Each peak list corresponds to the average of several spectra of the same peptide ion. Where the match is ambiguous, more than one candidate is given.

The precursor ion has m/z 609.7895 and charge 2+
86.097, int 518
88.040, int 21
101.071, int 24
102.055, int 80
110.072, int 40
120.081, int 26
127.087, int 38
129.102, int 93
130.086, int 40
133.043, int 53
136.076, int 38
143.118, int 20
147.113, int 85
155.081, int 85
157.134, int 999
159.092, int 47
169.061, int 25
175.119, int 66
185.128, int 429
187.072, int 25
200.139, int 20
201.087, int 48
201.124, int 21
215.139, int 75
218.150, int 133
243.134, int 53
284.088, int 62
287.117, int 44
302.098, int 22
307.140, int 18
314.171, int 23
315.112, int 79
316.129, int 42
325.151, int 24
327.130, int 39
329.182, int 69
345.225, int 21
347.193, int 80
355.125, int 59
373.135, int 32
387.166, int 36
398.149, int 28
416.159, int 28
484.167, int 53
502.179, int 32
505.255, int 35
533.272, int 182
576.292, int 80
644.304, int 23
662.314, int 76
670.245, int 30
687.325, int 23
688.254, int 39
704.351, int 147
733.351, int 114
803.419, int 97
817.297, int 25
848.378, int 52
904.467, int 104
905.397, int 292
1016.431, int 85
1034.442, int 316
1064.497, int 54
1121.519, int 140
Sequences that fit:
1) PGC[+57.0215]TVQAC[+57.0215]GLR (near certain, 99%)
PTMs: carbamidomethylation on C3 and carbamidomethylation on C8
Formula: C48H83N17O16S2
Monoisotopic mass: 1217.5645 Da
Intensity explained: 30%
Backbone bonds with an ion: 9 of 10
From protein: Peroxiredoxin Bcp (bcp, P0AE52)
Protein's organism: Escherichia coli
Identified fragments:
ion	m/z
L/I immonium	86.097
y6	704.351
y10	1121.519
y8	904.467
y7	803.419
b2	155.081
y5	576.292
b3	315.112
internal TVQ	329.182
y1	175.119
y9	1064.497
C(cam) immonium	133.043
a3	287.117
a2	127.087
y4	505.255
b4-H2O	398.149
b4	416.159
Q immonium	101.071
y6-NH3	687.325
y3	345.225
Likely also present: ALEGDAEWEAK/2 at m/z 609.79, with y1 147.113, b2 185.128, y2 218.150, b3 314.171, y3 347.193, y4 533.272, y5 662.314, y6 733.351, y7 848.378, y8 905.397, y9 1034.442

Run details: Derived from Escherichia coli. Tandem mass spectra were obtained by HCD.